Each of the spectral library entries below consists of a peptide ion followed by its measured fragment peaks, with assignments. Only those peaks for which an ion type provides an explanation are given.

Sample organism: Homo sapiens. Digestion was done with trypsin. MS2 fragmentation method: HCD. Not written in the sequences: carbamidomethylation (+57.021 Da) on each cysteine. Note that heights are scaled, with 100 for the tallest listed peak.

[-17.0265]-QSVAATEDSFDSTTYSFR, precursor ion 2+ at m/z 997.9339
369.177 [100] "b4"
409.219 [54] "y3"
1325.563 [47] "y11"
976.437 [46] "y8"
298.140 [45] "b3"
861.409 [44] "y7"
440.213 [40] "b5"
1210.537 [36] "y10"
1555.652 [32] "y13"
1454.604 [28] "y12"
1123.503 [28] "y9"
523.251 [28] "b6-H2O"
673.330 [27] "y5"
572.284 [24] "y4"
541.262 [23] "b6"
774.378 [20] "y6"
341.182 [19] "a4"
280.129 [17] "b3-H2O"
652.293 [15] "b7-H2O"
322.187 [15] "y2"
175.119 [12] "y1"
226.118 [7] "internal-AAT-H2O"
1626.692 [7] "y14"
270.145 [7] "a3"
173.092 [7] "internal-AT"
767.316 [7] "b8-H2O"
1307.552 [6] "y11-H2O"
244.129 [6] "internal-AAT"
417.161 [5] "internal-ATED"
872.359 [5] "b9"
854.345 [5] "b9-H2O"
1436.600 [5] "y12-H2O"
346.123 [5] "internal-TED"
213.087 [4] "internal-TE-H2O"
1537.651 [4] "y13-H2O"
231.098 [4] "internal-TE"
804.837 [4] "y14-H2O^2"
1192.526 [4] "y10-H2O"
1001.417 [3] "b10-H2O"
670.303 [3] "b7"
1608.683 [3] "y14-H2O"
136.075 [3] "imm(Y)"
412.219 [3] "a5"
120.081 [3] "imm(F)"
203.102 [3] "internal-TT"
958.421 [2] "y8-H2O"
840.365 [2] "y15-H2O^2"
Confidence in the match: 99%

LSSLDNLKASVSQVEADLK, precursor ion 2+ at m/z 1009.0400
129.102 [100] "y1-H2O"
147.113 [46] "y1"
130.087 [33] "y1-NH3"
260.197 [30] "y2"
173.128 [30] "a2"
201.124 [30] "b2"
1146.596 [29] "y11"
270.144 [27] "b3-H2O"
1274.688 [22] "y12"
575.307 [20] "y5"
101.071 [19] "imm(Q)"
889.458 [16] "y8"
446.261 [14] "y4"
743.379 [13] "b7"
183.113 [13] "b2-H2O"
1075.553 [12] "y10"
343.161 [12] "internal-LDN"
242.186 [11] "y2-H2O"
375.222 [7] "y3"
630.302 [7] "b6"
102.055 [6] "imm(E)"
674.371 [6] "y6"
516.270 [6] "b5"
315.164 [6] "internal-VSQ"
1029.543 [5] "b10"
613.285 [5] "b6-NH3"
Confidence in the match: 99%